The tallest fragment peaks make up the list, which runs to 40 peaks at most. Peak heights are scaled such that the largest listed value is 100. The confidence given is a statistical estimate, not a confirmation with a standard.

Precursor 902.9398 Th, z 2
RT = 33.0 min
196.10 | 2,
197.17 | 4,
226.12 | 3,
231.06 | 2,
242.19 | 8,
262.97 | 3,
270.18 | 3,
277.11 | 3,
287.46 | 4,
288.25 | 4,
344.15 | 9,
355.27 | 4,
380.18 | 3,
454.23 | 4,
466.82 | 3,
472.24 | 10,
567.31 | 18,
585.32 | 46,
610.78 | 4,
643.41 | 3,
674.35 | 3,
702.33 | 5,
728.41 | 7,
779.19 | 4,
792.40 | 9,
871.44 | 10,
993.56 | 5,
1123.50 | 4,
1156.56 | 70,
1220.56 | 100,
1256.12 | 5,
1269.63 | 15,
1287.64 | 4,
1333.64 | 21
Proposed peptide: DDLKLPTDDGLTAQM(ox)R, probability 90%
Mods: oxidation on M15; Error: -1.2 ppm; Matched intensity: 78%; Neutral mass: 1803.865 Da; Stretches of unproven order: T7-D9, G10-R16
Fragment ions:
m/z 231.06: b2
m/z 242.19: int. LK
m/z 344.15: b3
m/z 355.27: int. LKL
m/z 472.24: b4
m/z 567.31: b5-18
m/z 585.32: b5
m/z 610.78: y11^2
m/z 728.41: y7-64
m/z 792.40: y7
m/z 1123.50: y10
m/z 1156.56: y11-64
m/z 1220.56: y11
m/z 1333.64: y12

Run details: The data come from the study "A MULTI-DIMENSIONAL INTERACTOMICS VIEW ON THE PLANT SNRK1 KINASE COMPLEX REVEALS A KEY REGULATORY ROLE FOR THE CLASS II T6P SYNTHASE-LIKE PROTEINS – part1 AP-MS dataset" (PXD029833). Sample organism: Arabidopsis thaliana. Proteins were proteolysed with trypsin.